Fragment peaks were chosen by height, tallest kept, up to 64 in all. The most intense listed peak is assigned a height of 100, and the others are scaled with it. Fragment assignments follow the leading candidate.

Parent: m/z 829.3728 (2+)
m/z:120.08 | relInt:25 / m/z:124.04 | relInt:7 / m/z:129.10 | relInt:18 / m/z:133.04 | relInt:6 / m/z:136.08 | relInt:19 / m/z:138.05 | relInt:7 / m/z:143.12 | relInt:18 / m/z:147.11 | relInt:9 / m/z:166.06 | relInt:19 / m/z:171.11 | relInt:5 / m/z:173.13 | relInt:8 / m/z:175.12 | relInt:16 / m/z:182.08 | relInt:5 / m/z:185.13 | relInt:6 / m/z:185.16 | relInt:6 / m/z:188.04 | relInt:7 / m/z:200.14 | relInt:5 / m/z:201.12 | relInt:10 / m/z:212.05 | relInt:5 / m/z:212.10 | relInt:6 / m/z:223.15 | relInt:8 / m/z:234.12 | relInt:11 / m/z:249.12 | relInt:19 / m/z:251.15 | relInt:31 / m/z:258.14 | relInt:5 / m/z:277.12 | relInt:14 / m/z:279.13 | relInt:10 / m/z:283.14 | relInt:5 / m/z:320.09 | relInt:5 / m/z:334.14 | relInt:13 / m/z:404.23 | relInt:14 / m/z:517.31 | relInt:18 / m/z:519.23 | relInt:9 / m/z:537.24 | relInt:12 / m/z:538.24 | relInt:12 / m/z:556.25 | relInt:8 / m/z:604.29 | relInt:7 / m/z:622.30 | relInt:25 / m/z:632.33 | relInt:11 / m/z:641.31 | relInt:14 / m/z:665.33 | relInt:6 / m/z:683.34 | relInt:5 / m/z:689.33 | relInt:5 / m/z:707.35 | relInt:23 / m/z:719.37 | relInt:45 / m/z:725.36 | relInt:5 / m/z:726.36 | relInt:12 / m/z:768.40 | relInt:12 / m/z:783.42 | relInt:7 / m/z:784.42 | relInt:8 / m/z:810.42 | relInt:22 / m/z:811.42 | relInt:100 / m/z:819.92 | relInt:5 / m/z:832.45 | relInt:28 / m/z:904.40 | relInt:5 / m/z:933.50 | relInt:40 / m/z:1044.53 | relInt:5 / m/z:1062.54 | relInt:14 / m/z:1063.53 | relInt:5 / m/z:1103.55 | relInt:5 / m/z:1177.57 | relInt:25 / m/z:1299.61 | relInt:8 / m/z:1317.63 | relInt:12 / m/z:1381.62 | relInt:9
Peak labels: y1 +R at 175.12, y3 +TQ at 404.23, y4 +L at 517.31, y5 +N(+0.98) at 632.33, y6 +S at 719.37, y7 +L at 832.45, y8 +T at 933.50, y9 +E at 1062.54, y10 +N(+0.98) at 1177.57, y12 +GM(+15.99) at 1381.62, b2 +FE at 277.12, b3 +G at 334.14, y9-H2O at 1044.53, y12-CH4SO at 1317.63, a2 at 249.12, int(GM(+15.99)N(+0.98)) at 320.09, Imm-F at 120.08
Shortlist: {"FEGM(+15.99)N(+0.98)ETLSN(+0.98)LTQR": "confident"}
Theoretical neutral mass: 1656.7301 Da; Share of listed intensity explained: 36%; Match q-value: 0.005; From protein: EF-hand calcium binding domain 14 (Efcab14, A0A8C2MG38); Residues: 277-290; Protein's organism: Cricetulus griseus; Measured neutral mass: 1656.731 Da; Order not shown by the fragments: F1-E2, T12-Q13

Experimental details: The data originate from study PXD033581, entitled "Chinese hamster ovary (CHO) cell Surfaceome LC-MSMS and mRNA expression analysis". The sample analysed here came from Cricetulus griseus. The digest was prepared with trypsin. The instrument in this experiment was Q Exactive HF-X.